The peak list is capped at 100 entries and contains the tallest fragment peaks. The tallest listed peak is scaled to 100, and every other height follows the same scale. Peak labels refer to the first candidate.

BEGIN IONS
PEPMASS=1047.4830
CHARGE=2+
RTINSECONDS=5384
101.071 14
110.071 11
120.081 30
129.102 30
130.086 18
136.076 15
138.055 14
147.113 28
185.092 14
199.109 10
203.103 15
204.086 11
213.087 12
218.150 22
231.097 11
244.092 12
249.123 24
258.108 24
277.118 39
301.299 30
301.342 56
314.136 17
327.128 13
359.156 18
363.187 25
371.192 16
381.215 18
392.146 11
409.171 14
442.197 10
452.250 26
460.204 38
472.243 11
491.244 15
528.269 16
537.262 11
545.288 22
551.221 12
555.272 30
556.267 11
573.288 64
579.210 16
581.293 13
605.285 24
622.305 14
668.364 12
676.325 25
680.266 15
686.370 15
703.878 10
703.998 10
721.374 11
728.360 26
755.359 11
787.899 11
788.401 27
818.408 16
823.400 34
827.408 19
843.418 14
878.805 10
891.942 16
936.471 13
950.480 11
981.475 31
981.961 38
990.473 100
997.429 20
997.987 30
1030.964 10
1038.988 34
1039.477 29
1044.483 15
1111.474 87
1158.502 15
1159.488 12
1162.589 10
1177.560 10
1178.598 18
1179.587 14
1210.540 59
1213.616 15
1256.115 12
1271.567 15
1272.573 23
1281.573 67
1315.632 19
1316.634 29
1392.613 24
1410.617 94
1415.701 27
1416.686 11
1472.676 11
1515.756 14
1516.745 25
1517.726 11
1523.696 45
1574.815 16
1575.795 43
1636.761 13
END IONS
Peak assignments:
  147.113 y(1) +K
  363.187 y(3) +SE
  491.244 y(4) +Q
  605.285 y(5) +N
  676.325 y(6) +A
  823.400 y(7) +F
  936.471 y(8) +L
  1315.632 y(11) +CYL
  1515.756 y(13) +TV
  213.087 b(2) +DP
  327.128 b(3) +N
  579.210 b(5) +DH
  680.266 b(6) +T
  1158.502 b(10)
  1271.567 b(11) +L
  129.102 y(1)-H2O
  130.086 y(1)-NH3
  818.408 y(14)-NH3(2+)
  981.475 y(17)-NH3(2+)
  1472.676 b(13)-NH3
  185.092 a(2)
  551.221 a(5)
  1038.988 precursor-NH3(2+)
  101.071 immonium Q
  110.071 immonium H
  120.081 immonium F
  136.076 immonium Y
  1316.634 y(11) iso1
Matches:
1. DPNDHTVCYLLFANQSEK (prob. 99%)
Chemical formula: C91H136N24O31S
Matched intensity: 24%
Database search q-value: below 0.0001
Organism: Mus musculus
Measured neutral mass: 2092.951 Da
Residues the ladder does not order: D1-P2, D4-H5, C8-L10, S16-E17

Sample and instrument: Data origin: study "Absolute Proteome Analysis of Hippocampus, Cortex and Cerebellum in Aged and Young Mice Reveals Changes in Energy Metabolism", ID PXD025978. Biological source: Mus musculus. The digest was prepared with trypsin. Instrument: Q Exactive HF (fragmentation by HCD).